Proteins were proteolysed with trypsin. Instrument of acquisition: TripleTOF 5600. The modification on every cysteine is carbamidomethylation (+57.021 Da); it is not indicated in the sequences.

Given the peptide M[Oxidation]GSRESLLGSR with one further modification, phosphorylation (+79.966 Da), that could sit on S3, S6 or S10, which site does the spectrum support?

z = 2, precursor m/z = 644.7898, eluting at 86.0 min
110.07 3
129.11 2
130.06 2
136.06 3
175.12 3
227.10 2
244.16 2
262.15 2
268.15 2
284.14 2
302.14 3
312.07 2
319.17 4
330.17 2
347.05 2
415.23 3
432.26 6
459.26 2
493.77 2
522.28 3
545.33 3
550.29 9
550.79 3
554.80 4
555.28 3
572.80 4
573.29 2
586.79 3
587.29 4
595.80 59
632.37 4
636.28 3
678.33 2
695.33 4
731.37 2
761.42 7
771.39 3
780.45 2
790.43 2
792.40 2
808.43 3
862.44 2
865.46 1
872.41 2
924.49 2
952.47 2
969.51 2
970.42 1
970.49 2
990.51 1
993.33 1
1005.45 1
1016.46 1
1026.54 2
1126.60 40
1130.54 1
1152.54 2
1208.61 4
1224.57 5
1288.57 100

The ions y8++ at 459.26, y6+ at 632.37 and y7+ at 761.42 fit S3 and not S6. There is a fit between y4+ at 432.26, y6+ at 632.37 and y7+ at 761.42 and S3, and none between y4+ at 432.26, y6+ at 632.37 and y7+ at 761.42 and S10. Assigned site S3: M[Oxidation]GS[Phospho]RESLLGSR.

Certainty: 99%
Fragment matches: y1+ 175.12, y2+ 262.15, y3+ 319.17, y4+ 432.26, y6+ 632.37, y7+ 761.42, y8++ 459.26, b8+ 970.42, y3-NH3+ 302.14, y4-NH3+ 415.23, y9-H3PO4++ 493.77, y10-H3PO4++ 522.28, prec-H3PO4++ 595.80, prec-NH3++ 636.28, prec+ 1288.57